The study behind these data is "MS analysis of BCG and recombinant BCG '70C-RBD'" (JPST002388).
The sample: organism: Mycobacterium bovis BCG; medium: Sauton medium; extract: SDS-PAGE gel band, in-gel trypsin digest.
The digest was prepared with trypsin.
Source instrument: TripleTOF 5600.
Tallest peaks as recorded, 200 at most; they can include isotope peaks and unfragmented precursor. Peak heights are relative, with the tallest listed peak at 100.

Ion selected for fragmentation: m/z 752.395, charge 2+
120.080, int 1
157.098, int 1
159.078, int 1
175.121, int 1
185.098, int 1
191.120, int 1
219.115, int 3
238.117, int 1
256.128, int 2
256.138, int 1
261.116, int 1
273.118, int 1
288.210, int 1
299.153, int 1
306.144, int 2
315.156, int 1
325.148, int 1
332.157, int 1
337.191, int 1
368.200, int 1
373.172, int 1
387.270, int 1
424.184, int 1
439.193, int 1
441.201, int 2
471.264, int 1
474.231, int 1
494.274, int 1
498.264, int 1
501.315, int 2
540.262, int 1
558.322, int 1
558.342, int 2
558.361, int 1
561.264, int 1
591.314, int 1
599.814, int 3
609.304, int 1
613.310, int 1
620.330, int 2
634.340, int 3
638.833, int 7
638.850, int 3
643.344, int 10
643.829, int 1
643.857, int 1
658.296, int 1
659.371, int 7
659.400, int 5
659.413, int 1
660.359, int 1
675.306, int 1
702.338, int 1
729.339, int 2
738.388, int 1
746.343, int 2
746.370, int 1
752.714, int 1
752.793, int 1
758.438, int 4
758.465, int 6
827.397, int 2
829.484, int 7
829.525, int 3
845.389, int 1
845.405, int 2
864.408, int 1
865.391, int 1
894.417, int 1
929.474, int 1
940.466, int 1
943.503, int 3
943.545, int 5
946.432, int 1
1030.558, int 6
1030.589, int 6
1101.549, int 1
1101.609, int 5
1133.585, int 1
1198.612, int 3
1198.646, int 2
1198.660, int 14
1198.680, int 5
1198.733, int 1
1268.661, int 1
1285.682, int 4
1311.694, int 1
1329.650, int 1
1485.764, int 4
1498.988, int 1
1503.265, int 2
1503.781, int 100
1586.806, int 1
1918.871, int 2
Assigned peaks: Imm-F 120.080; y1 175.121; a2 191.120; b2 219.115; int ASP-H2O 238.117; int ASP 256.128; int ASN 273.118; y2 288.210; b3 306.144; y3 387.270; int PASNA 441.201; b5 474.231; y4 501.315; y5 558.342; b6 561.264; y12-NH3²⁺ 591.314; y12²⁺ 599.814; y13-H2O²⁺ 634.340; y13²⁺ 643.344; y13²⁺ isotope 643.857; b7-NH3 658.296; y6 659.371; b7 675.306; b8-NH3 729.339; b8 746.343; y7 758.465; b9-H2O 827.397; y8 829.484; b9 845.405; y9 943.545; b10 946.432; y10 1030.558; y11 1101.609; b13-H2O 1198.612; y12 1198.660; y13-NH3 1268.661; y13 1285.682; b14-H2O 1311.694; b14 1329.650; prec 1503.781
Ranking: {"FASPASNAVTGNVIR": "99%"}
Backbone bonds with an ion: 13 of 14
Precursor neutral mass: 1502.775 Da